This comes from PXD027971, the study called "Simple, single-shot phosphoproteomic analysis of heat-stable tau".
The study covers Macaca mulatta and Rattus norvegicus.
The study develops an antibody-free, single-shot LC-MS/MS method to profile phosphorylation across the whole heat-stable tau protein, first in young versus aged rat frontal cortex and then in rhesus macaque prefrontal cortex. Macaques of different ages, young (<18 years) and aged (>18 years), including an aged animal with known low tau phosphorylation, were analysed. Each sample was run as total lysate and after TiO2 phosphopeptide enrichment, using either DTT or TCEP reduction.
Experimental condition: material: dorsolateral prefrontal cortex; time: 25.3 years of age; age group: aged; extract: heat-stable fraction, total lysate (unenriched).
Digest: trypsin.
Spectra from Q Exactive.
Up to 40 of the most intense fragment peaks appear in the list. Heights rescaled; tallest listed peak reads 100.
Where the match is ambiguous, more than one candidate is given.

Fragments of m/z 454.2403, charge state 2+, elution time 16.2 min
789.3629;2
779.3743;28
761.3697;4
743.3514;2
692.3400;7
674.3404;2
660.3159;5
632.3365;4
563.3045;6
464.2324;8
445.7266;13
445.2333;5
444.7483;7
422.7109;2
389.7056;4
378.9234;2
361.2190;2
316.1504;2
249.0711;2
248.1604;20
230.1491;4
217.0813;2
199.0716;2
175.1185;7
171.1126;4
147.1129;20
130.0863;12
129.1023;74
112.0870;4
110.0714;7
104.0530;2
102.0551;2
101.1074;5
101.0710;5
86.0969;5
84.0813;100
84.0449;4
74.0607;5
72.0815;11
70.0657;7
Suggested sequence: KSEVSETK
Match probability: 0.99
Modified residues: none
Precursor error: +0.2 ppm
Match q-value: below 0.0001
Neutral mass: 906.466 Da
Residues whose order the peaks leave open: S5-E6
What each peak is:
789.3629;2 n/a
779.3743;28 y7
761.3697;4 b7
743.3514;2 b7-H2O
692.3400;7 y6
674.3404;2 y6-H2O
660.3159;5 b6
632.3365;4 n/a
563.3045;6 y5
464.2324;8 y4
445.7266;13 precursor-NH3++
445.2333;5 precursor-H2O++
444.7483;7 n/a
422.7109;2 n/a
389.7056;4 n/a
378.9234;2 n/a
361.2190;2 n/a
316.1504;2 int. SEV
249.0711;2 n/a
248.1604;20 y2
230.1491;4 y2-H2O
217.0813;2 n/a
199.0716;2 n/a
175.1185;7 n/a
171.1126;4 n/a
147.1129;20 y1
130.0863;12 y1-NH3
129.1023;74 y1-H2O
112.0870;4 n/a
110.0714;7 n/a
104.0530;2 n/a
102.0551;2 immonium E
101.1074;5 a1
101.0710;5 n/a
86.0969;5 n/a
84.0813;100 immonium K-NH3
84.0449;4 immonium E-H2O
74.0607;5 immonium T
72.0815;11 immonium V
70.0657;7 n/a